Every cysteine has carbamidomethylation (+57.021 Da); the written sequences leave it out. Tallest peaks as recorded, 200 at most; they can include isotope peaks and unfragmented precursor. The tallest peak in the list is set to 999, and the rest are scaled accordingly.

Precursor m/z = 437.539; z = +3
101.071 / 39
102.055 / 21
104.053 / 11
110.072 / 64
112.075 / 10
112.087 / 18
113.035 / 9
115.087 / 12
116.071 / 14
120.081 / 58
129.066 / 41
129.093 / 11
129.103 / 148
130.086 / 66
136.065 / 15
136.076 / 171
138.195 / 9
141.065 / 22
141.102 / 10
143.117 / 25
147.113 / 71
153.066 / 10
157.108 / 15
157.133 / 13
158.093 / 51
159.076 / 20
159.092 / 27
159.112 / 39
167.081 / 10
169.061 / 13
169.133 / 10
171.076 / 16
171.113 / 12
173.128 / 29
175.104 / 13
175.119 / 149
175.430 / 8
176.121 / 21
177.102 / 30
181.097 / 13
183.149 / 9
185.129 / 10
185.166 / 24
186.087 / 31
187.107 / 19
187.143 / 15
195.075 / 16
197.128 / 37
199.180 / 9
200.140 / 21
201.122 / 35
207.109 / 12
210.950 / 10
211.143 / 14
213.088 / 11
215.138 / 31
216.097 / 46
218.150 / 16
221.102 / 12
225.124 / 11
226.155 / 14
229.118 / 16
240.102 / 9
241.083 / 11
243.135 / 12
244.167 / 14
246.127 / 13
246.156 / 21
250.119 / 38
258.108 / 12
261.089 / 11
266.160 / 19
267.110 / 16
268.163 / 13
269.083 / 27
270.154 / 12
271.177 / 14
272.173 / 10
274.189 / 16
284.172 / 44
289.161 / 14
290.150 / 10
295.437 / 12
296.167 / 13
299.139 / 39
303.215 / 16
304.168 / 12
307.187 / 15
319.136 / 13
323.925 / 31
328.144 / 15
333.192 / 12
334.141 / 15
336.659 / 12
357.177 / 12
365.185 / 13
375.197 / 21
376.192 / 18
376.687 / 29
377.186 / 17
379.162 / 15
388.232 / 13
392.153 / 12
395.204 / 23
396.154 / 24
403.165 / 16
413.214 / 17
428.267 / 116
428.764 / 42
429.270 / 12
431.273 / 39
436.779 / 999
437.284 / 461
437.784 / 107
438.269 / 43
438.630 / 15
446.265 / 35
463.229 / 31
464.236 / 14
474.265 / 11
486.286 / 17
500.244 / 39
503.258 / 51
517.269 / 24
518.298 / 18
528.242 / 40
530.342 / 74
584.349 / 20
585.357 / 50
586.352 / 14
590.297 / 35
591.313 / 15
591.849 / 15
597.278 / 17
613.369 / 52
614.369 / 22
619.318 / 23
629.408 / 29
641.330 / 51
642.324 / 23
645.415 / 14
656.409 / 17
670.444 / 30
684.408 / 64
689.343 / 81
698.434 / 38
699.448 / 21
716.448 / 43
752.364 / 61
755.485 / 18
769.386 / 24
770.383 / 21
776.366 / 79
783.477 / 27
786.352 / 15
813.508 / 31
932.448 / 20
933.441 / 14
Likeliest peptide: TNYYQLDEHK
Confidence: secure
Mods: none; Molecular formula: C58H83N15O20; Theoretical neutral mass: 1309.5939 Da; Cleavages seen: 8 of 9; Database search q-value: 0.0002; Species: Vibrio cholerae
Peak assignments: 136.076 imm. Y | 129.103 y1-H2O | 147.113 y1 | 130.086 y1-NH3 | 110.072 imm. H | 752.364 y6-NH3 | 641.330 y5 | 216.097 b2 | 284.172 y2 | 528.242 y4 | 101.071 imm. Q | 376.687 y6-NH3²⁺ | 769.386 y6 | 395.204 y3-H2O | 770.383 y6 M+1 | 102.055 imm. E | 932.448 y7 | 266.160 y2-H2O | 376.192 y6-H2O²⁺ | 377.186 y6-NH3²⁺ M+1 | 413.214 y3 | 379.162 b3 | 357.177 int. QLD | 207.109 y3²⁺

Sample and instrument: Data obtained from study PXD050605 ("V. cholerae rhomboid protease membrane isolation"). Organism(s): Vibrio cholerae O1 biovar El Tor str. N16961. Peptides were generated by digestion with trypsin. Measurements were performed with Orbitrap Fusion Lumos as the instrument.